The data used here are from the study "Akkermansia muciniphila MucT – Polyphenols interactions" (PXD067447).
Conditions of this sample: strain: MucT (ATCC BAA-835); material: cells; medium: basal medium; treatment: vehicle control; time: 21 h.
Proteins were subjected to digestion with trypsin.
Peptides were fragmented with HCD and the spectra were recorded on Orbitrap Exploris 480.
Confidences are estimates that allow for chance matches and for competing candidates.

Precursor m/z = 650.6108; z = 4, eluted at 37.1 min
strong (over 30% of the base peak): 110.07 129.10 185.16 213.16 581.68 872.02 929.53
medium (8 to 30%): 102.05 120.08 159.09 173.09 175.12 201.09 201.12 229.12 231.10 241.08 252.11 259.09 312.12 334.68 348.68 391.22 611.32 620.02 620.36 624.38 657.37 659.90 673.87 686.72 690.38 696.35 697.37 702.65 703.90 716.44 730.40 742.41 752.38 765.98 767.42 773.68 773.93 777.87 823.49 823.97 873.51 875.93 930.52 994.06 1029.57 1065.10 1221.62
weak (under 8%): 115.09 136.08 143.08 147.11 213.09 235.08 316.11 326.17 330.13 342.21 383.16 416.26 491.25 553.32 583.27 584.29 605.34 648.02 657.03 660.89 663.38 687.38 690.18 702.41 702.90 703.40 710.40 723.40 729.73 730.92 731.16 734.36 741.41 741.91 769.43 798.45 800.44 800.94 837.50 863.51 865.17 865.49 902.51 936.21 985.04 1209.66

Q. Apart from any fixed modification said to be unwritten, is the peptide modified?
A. No modification to report.

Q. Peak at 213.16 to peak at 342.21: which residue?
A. The peaks are 129.05 apart, matching glutamate (E) with residue mass 129.04.

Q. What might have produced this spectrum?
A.
1. LVEEAAEDPDVIAIKQVLYRTAR (prob. 0.99)

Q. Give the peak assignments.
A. E immonium (102.05) | Y immonium (136.08) | y1 (175.12) | a2 (185.16) | b2 (213.16) | internal AED (316.11) | b3 (342.21) | y15³⁺ (581.68) | y16³⁺ (620.02) | y16³⁺ iso1 (620.36) | y10²⁺ (624.38) | y11²⁺ (659.90) | y18³⁺ (686.72) | y19³⁺ (710.40) | y12²⁺ (716.44) | y13²⁺ (765.98) | y14²⁺ (823.49) | y15-NH3²⁺ (863.51) | y15²⁺ (872.02) | y16²⁺ (929.53) | y17-H2O²⁺ (985.04) | y17²⁺ (994.06) | y18²⁺ (1029.57) | y19²⁺ (1065.10)

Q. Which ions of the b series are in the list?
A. b2 and b3.

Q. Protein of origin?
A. Polyphosphate kinase (ppk, B2UQN5), residues 348 to 370.

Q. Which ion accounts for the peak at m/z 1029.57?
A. At m/z 1029.57 the ion is y18²⁺, which denotes the last 18 residues (AEDPDVIAIKQVLYRTAR), charge 2+.

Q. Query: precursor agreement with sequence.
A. The computed m/z is 650.6077; the error is therefore +4.8 ppm.